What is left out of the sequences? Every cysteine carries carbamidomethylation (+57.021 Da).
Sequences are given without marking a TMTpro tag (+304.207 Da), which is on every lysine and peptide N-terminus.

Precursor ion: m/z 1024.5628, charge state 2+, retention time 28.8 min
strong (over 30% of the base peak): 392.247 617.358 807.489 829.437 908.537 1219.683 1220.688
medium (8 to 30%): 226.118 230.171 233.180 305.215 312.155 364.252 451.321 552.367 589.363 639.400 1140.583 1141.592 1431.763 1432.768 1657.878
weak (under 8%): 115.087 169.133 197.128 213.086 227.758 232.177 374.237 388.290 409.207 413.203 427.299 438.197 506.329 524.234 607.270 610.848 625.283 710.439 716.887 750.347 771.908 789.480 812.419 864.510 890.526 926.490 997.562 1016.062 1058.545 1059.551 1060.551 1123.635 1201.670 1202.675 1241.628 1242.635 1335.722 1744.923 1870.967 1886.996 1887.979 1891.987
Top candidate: SPQPDPVDTPASTK
Estimated probability: 99%
PTMs: only the fixed ones | Molecular formula: C77[13C]14H148N18[15N]4O30 | Calculated monoisotopic mass: 2047.1083 Da | Matched intensity: 75% | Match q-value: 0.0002 | From protein: Proliferation marker protein Ki-67 (MKI67, P46013) | Position in protein: 2344-2357 | Taxon: Homo sapiens | Precursor neutral mass: 2047.111 Da
What each peak is:
- 451.321: y1
- 552.367: y2
- 639.400: y3
- 710.439: y4
- 807.489: y5
- 908.537: y6
- 1219.683: y9
- 1431.763: y11
- 392.247: b1
- 617.358: b3
- 829.437: b5
- 926.490: b6
- 1140.583: b8
- 1241.628: b9
- 789.480: y5-H2O
- 890.526: y6-H2O
- 1201.670: y9-H2O
- 771.908: y12-NH3(2+)
- 364.252: a1
- 589.363: a3
- 169.133: internal-PV-CO
- 197.128: internal-PV
- 213.086: internal-PD
- 226.118: internal-PQ
- 312.155: internal-DPV
- 409.207: internal-PDPV
- 413.203: internal-PVDT
- 438.197: internal-PQPD
- 524.234: internal-PDPVD
- 625.283: internal-PDPVDT
- 305.215: intact tag
- 1141.592: b8 13C
- 1202.675: y9-H2O 13C
- 1242.635: b9 13C

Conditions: Organism: Homo sapiens. Sample conditions: material: cells. Protein cleavage by trypsin. Tandem mass spectra were obtained by HCD.